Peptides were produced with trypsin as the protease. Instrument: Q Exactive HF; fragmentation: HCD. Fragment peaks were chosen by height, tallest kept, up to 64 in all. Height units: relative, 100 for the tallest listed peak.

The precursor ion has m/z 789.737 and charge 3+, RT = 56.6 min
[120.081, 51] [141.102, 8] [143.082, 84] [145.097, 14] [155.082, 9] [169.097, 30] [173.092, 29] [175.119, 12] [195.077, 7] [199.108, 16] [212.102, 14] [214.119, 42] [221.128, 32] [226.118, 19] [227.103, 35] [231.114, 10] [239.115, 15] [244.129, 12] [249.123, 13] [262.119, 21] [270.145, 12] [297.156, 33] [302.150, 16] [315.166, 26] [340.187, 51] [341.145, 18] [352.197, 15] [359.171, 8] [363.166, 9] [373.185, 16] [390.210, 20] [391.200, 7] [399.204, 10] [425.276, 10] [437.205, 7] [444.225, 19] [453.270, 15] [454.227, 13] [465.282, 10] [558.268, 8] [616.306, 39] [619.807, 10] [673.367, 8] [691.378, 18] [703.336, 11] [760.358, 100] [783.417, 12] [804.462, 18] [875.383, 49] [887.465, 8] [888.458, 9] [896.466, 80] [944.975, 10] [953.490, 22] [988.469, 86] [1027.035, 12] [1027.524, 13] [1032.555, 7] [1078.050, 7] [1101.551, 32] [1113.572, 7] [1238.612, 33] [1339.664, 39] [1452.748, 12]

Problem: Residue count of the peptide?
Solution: A total of 22 residues.

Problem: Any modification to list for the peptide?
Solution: No, nothing to report.

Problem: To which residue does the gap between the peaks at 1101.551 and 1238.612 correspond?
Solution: The gap comes to 137.061. The residue that fits is histidine (H), residue mass 137.059.

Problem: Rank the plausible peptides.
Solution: AAATFNPELITHILDGSPENTR
Estimated confidence: firm, 99%

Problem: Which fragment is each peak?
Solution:
120.081,immonium F
143.082,b2
145.097,int AT-CO
155.082,int AT-H2O
173.092,int AT
175.119,y1
199.108,int PE-CO
212.102,int NP
214.119,b3
221.128,int TF-CO
226.118,int AAT-H2O
227.103,int PE
231.114,int TF-H2O
239.115,int TH
244.129,int AAT
249.123,int TF
262.119,int FN
297.156,b4-H2O
315.166,b4
340.187,int PEL
341.145,int NPE
352.197,int ITH
359.171,int FNP
363.166,int TFN
373.185,y3-NH3
390.210,y3
391.200,int AATF
444.225,b5-H2O
453.270,int PELI
454.227,int NPEL
465.282,int LITH
558.268,b6-H2O
616.306,y5
619.807,y11²⁺
691.378,int PELITH
703.336,y6
760.358,y7
783.417,y14²⁺
875.383,y8
887.465,y16-H2O²⁺
896.466,y16²⁺
944.975,y17-NH3²⁺
953.490,y17²⁺
988.469,y9
1101.551,y10
1238.612,y11
1339.664,y12
1452.748,y13

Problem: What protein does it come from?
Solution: Peroxisomal acyl-coenzyme A oxidase 1 (Acox1, Q9R0H0), residues 10 to 31; it is shared, with other genes numbering 1.